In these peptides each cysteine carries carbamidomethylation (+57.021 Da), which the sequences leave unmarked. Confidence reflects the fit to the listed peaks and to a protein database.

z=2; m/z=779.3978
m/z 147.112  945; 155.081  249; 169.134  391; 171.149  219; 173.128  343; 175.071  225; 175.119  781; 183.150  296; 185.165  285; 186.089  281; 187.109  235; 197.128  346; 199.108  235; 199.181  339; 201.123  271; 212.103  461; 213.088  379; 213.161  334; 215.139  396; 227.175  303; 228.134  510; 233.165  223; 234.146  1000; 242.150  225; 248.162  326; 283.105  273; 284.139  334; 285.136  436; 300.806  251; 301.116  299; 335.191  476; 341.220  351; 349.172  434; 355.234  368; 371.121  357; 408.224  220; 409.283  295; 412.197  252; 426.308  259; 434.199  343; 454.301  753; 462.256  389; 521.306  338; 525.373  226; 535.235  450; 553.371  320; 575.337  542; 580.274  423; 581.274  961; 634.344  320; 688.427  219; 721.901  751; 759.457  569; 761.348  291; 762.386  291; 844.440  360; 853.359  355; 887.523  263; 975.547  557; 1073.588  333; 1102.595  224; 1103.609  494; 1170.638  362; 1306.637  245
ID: QGDSPWQAILLDSK
Probability: 99%
Other candidates: none in contention
Modified residues: none; Elemental formula: C69H108N18O23; Calculated mass: 1556.7835 Da; Error: -1.6 ppm; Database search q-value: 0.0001; From protein: Vitamin K-dependent protein C (Proc, P31394); Protein's organism: Rattus norvegicus; Residues the ladder does not order: Q1-G2
Marked peaks: y1 at 147.112; b2 at 186.089; y2 at 234.146; b3-H2O at 283.105; b3 at 301.116; y3 at 349.172; b4-NH3 at 371.121; int(PWQ) at 412.197; y4 at 462.256; y5 at 575.337; y6 at 688.427; y7 at 759.457; b8-NH3 at 853.359; y8 at 887.523; y9 at 1073.588; y10 at 1170.638; b12-H2O at 1306.637

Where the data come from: Species: Rattus norvegicus. Experimental condition: strain: Sprague-Dawley; material: liver; treatment: disulfiram; dose: 100 mg/kg body weight; medium: standard diet; time: 12 weeks. Digestion was done with trypsin. The measurements used Q Exactive as the mass spectrometer and HCD for fragmentation.